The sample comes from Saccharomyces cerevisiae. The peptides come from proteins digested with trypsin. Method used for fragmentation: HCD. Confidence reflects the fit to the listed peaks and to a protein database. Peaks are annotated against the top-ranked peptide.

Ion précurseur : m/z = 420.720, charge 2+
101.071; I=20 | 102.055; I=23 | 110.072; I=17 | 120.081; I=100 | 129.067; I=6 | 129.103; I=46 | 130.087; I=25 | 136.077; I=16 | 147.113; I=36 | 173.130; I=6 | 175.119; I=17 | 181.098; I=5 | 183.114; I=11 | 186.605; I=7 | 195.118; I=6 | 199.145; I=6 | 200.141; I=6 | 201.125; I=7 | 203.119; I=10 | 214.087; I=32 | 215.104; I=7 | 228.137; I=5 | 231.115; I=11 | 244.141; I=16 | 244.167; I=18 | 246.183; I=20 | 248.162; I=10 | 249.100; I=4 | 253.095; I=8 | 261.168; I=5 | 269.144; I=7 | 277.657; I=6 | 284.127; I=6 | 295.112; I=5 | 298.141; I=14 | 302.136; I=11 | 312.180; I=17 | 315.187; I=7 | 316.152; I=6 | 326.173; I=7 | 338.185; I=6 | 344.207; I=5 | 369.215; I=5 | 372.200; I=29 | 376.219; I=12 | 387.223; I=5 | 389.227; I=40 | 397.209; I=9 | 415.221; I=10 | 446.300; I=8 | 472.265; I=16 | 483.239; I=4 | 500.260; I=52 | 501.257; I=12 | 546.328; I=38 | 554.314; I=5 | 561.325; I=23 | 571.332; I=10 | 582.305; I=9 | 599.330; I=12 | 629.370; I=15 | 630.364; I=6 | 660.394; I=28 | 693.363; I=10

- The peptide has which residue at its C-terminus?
  Lysine (K).

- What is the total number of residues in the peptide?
  Residues: 8.

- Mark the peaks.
  - 120.081: imm F
- 129.103: y1-18
- 130.087: y1-17
- 147.113: y1
- 228.137: internal GLG
- 231.115: b2-64
- 248.162: y2
- 295.112: b2
- 376.219: y4
- 546.328: y6
- 693.363: y7

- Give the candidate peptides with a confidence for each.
  FM[+15.9949]GLGATK
Confidence: 99%
Likely also present: RSQQVVDSLVK [z=3] - b2 244.141, y2 246.183, b3 372.200, y4 446.300, b4 500.260, y5 561.325, b5 599.330, y6 660.394